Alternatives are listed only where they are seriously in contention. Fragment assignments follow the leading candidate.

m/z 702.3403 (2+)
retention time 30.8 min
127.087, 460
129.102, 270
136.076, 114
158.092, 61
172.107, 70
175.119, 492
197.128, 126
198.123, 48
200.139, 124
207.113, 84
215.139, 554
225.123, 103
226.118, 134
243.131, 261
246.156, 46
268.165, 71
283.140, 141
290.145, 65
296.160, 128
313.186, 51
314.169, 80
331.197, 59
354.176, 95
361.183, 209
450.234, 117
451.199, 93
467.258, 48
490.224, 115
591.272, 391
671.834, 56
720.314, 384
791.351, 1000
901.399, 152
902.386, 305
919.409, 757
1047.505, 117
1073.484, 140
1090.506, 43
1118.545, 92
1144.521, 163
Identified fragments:
158.092 y(1)-NH3
175.119 y(1)
215.139 a(2)
225.123 b(2)-H2O
243.131 b(2)
290.145 y(2)
296.160 b(3)-H2O
314.169 b(3)
361.183 y(3)
451.199 y(8)-H2O^2+
467.258 b(4)-H2O
490.224 y(4)
591.272 y(5)
720.314 y(6)
791.351 y(7)
901.399 y(8)-H2O
902.386 y(8)-NH3
919.409 y(8)
1073.484 y(9)-NH3
1090.506 y(9)
1144.521 y(10)-NH3
Hits:
* ELAK[+43.0058]QAETEADR (90%)
PTMs: carbamylation on K4
Calculated monoisotopic mass: 1402.6688 Da
Mass error: -2.0 ppm
Matched intensity: 71%
Precursor neutral mass: 1402.666 Da

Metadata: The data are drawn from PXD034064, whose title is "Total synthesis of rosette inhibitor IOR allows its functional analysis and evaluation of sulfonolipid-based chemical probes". Peptides were generated by digestion with trypsin.